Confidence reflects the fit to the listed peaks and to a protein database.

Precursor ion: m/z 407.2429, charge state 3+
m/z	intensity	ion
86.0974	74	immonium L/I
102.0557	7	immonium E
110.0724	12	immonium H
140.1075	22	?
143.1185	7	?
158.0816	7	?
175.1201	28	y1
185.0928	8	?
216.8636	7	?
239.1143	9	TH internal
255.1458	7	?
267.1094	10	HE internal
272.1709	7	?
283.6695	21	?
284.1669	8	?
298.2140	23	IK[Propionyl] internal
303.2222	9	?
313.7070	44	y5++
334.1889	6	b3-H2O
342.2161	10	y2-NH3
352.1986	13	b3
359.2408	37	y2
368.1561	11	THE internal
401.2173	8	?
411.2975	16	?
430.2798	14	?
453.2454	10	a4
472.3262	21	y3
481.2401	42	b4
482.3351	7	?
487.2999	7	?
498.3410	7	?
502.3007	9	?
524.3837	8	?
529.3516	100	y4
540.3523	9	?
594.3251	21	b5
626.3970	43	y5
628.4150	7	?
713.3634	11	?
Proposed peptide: LTHELPGIK[Propionyl]R
Match confidence: very likely
Other possibilities: nothing close
Modified residues: propionylation on K9; Error: -1.3 ppm; Explained intensity: 72%; Bonds covered: 7 of 9; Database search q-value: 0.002; Organism: Homo sapiens; Residues the ladder does not order: L1-H3

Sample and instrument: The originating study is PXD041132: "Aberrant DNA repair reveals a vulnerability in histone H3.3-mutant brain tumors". The sample under study is from Homo sapiens. Recorded for this sample: strain: U2OS; material: cells (histone gel bands from total extract). Enzyme: trypsin. Peptides were fragmented with HCD and the spectra were recorded on Q Exactive HF.